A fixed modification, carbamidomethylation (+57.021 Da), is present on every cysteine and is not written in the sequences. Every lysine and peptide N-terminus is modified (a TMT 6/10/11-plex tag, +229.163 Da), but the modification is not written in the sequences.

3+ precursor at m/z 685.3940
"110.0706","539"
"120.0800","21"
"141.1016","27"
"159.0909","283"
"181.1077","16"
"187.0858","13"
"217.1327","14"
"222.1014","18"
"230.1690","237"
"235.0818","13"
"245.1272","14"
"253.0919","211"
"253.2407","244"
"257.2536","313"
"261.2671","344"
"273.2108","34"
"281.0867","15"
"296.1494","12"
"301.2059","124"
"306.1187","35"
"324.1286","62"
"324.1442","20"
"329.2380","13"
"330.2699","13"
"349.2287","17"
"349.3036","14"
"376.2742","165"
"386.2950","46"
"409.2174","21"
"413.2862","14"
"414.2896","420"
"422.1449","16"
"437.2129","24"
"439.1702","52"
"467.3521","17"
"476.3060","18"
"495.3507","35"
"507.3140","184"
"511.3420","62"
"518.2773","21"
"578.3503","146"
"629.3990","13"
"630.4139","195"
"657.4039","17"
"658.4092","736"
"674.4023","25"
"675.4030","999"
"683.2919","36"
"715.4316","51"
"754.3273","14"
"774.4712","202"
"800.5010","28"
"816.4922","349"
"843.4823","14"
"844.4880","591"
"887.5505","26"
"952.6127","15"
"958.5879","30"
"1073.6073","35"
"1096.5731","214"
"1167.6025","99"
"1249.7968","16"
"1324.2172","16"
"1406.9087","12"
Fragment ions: {"376.27": "y1 +K", "507.31": "y2 +M", "578.35": "y3 +A", "675.40": "y4 +P", "774.47": "y5 +V", "887.55": "y6 +I", "958.59": "y7 +A", "301.21": "b1 +A", "414.29": "b2 +L", "511.34": "b3 +P", "658.41": "b4 +F", "844.49": "b5 +W", "1096.57": "b7 +HD", "1167.60": "b8 +A", "273.21": "a1", "386.30": "a2", "630.41": "a4", "816.49": "a5", "217.13": "int PF-CO", "245.13": "int PF", "253.09": "int HD", "296.15": "int WH-CO", "324.13": "int HDA", "324.14": "int WH", "437.21": "int HDAI", "439.17": "int WHD", "683.29": "int PFWHD", "754.33": "int PFWHDA", "110.07": "immonium H", "120.08": "immonium F", "159.09": "immonium W", "230.17": "tag ion"}
Best hit: ALPFWHDAIVPAMK (confidence 0.99)
PTMs: only the fixed ones
Error: +0.6 ppm
Matched intensity: 81%
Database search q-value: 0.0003
Stretches of unproven order: H6-D7

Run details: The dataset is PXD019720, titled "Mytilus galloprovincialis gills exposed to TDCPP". The sample is from Mytilus galloprovincialis. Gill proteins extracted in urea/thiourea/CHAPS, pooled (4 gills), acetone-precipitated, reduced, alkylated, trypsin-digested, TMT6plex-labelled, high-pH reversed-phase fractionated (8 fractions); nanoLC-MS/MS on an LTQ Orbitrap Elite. Experimental condition: run type: fraction series; material: gills; mixed conditions: control, solvent control (acetone) and TDCPP 10 µg/L at 7 and 28 days; extract: high pH reversed-phase peptide fraction; fraction: fraction 8. The proteins were cleaved with trypsin. The mass spectrometer was LTQ Orbitrap Elite.